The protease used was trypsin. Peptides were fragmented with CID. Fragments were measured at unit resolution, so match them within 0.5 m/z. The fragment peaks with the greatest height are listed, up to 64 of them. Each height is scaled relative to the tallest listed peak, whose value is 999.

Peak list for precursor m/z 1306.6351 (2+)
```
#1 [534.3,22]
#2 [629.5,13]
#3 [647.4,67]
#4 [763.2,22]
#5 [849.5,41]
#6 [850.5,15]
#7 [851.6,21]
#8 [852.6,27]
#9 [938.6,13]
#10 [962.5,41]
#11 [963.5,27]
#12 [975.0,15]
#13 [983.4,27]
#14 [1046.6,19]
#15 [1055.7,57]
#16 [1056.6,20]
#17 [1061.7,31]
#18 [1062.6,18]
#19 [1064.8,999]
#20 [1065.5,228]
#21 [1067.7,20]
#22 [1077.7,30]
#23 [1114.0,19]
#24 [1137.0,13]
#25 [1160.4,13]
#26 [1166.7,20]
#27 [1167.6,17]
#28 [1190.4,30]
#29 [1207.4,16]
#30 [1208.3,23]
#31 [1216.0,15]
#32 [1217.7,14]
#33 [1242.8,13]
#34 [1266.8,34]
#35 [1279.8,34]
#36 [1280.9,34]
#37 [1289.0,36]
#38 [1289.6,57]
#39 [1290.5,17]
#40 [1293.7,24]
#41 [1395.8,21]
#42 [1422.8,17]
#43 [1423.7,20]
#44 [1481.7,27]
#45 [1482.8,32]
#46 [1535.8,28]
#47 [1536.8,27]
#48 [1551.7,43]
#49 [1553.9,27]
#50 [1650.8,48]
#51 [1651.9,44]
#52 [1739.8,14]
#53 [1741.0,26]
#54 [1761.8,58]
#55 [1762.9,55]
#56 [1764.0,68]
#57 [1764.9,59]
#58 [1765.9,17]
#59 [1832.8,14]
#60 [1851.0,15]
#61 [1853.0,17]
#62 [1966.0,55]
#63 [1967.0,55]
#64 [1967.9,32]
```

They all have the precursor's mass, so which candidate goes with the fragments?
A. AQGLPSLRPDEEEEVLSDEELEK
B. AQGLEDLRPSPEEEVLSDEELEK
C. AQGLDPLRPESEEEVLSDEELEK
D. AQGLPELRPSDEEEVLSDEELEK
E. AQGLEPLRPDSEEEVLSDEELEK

(C)
The counts of b and y ions that match are 14 for A, 15 for B, 19 for C, 14 for D and 16 for E.

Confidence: 0.99
Peak assignments:
ion	m/z
y18^2	1064.8
b16	1764.0
y5	647.4
b16 isotope	1764.9
y15	1761.8
y18-18^2	1055.7
b18	1966.0
y15 isotope	1762.9
b18 isotope	1967.0
b15	1650.8
b15 isotope	1651.9
b14	1551.7
y7	849.5
y8	962.5
y9	1061.7
b10	1077.7
y13	1535.8
y13 isotope	1536.8
y8 isotope	963.5
b12	1293.7
b8	851.6
y9 isotope	1062.6
b13	1422.8
y7 isotope	850.5
b17	1851.0